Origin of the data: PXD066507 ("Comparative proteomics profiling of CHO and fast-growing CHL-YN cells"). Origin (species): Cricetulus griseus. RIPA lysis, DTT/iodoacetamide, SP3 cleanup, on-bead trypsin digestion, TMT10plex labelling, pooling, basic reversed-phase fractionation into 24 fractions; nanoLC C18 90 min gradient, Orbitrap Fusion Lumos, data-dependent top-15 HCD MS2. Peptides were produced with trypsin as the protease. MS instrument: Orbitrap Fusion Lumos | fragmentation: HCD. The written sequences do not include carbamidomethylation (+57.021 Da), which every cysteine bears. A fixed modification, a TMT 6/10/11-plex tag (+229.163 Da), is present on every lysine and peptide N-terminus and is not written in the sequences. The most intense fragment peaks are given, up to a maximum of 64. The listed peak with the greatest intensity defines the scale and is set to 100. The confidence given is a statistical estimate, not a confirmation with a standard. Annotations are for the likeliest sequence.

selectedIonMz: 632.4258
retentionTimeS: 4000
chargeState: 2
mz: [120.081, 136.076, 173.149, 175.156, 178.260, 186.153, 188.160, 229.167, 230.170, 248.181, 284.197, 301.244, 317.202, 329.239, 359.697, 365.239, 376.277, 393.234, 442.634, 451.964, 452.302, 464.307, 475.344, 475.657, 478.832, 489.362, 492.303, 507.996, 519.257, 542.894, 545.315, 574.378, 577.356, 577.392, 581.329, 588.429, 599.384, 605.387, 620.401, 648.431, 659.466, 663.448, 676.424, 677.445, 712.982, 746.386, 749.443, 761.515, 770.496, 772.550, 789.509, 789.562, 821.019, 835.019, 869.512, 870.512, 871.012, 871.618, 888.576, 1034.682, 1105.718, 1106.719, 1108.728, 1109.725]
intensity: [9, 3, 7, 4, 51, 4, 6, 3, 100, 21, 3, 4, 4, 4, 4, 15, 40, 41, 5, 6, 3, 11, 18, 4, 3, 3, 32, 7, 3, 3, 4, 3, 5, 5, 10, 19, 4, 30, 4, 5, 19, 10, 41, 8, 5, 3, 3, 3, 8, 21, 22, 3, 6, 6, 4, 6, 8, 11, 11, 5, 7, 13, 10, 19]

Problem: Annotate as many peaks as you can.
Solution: 376.277 y1 +K | 475.344 y2 +V | 588.429 y3 +L | 659.466 y4 +A | 772.550 y5 +L | 871.618 y6 +V | 393.234 b1 +Y | 492.303 b2 +V | 605.387 b3 +L | 676.424 b4 +A | 789.509 b5 +L | 888.576 b6 +V | 365.239 a1 | 464.307 a2 | 577.392 a3 | 648.431 a4 | 761.515 a5 | 284.197 VLA internal | 136.076 immonium Y | 230.170 whole tag

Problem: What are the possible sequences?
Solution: YVLALVK [99%]